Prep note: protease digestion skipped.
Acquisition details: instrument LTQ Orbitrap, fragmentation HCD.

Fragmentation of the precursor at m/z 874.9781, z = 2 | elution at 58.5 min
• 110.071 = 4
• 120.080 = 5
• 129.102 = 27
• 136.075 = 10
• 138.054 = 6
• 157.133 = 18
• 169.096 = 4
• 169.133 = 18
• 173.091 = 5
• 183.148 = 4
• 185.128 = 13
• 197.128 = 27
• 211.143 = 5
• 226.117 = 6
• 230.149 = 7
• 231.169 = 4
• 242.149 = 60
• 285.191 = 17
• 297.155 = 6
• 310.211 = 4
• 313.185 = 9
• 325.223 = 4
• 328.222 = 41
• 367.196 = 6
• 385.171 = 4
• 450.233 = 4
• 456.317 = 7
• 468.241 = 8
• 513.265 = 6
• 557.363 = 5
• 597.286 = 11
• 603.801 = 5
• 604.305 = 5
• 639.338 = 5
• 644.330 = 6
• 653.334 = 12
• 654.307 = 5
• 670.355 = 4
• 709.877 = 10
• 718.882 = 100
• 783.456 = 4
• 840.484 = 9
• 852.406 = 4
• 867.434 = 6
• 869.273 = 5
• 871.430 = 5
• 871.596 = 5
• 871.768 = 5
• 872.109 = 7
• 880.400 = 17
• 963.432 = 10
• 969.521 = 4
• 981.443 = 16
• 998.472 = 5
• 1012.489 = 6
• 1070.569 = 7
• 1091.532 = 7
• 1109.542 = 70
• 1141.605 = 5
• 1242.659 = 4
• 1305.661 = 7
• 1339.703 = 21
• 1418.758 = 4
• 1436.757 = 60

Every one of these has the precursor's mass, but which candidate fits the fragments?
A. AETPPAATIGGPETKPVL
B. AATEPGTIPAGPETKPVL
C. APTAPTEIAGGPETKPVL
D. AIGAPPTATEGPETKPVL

The answer is D. Matched ions (b and y): 6 for A, 6 for B, 7 for C and 17 for D.

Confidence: 0.99
Explained peaks: 157.133 -> a2 | 169.096 -> internal-AP | 169.133 -> internal-PV-CO | 173.091 -> internal-TA | 185.128 -> b2 | 197.128 -> internal-PV | 226.117 -> internal-GAP | 230.149 -> internal-TK | 231.169 -> y2 | 242.149 -> b3 | 285.191 -> a4 | 310.211 -> y3-H2O | 313.185 -> b4 | 325.223 -> internal-KPV | 328.222 -> y3 | 367.196 -> internal-APPT | 385.171 -> internal-TEGP | 456.317 -> y4 | 468.241 -> internal-PPTAT | 557.363 -> y5 | 597.286 -> internal-PPTATE | 670.355 -> y13 2+ | 709.877 -> y14-H2O 2+ | 718.882 -> y14 2+ | 783.456 -> y7 | 840.484 -> y8 | 969.521 -> y9 | 1070.569 -> y10 | 1141.605 -> y11 | 1242.659 -> y12 | 1339.703 -> y13 | 1418.758 -> y14-H2O | 1436.757 -> y14